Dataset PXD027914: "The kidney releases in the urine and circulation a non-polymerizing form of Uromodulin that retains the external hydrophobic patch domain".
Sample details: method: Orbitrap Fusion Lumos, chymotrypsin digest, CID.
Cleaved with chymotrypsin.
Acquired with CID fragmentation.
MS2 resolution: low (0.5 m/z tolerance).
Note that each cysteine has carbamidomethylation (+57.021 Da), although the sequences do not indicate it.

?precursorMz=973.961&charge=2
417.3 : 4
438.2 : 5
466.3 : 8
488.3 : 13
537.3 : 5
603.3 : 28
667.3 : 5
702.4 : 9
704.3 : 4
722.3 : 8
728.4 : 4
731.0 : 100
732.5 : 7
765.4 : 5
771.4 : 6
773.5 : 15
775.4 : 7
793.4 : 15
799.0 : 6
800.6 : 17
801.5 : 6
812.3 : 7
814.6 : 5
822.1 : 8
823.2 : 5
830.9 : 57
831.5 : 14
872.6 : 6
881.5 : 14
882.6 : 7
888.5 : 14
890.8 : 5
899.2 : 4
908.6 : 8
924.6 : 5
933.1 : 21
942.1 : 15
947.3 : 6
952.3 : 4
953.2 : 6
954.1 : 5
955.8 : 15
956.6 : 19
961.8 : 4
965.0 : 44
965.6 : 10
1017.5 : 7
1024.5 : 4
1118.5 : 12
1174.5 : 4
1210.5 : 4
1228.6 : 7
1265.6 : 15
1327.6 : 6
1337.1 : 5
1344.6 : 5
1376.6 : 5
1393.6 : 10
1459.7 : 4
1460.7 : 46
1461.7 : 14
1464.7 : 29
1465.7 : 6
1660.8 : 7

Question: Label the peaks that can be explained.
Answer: y3 417.3 | y4 488.3 | y5 603.3 | y6 702.4 | y7 773.5 | y8 888.5 | y9 1017.5 | y10 1118.5 | y11 1265.6 | y12 1393.6 | y13 1464.7 | y15 1660.8 | y15^2+ 830.9 | y16^2+ 881.5 | b11 1174.5 | b13 1344.6 | b14 1459.7 | y12-17 1376.6 | y15-18^2+ 822.1 | b5-17 466.3 | b6-17 537.3 | b8-17 812.3 | b12-17 1228.6 | b13-17 1327.6 | parent-18^2+ 965.0 | y13 M+1 1465.7

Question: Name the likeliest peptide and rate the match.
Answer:
* QGTPVAQM[+15.9949]TEDAVDAERL	very high, 99%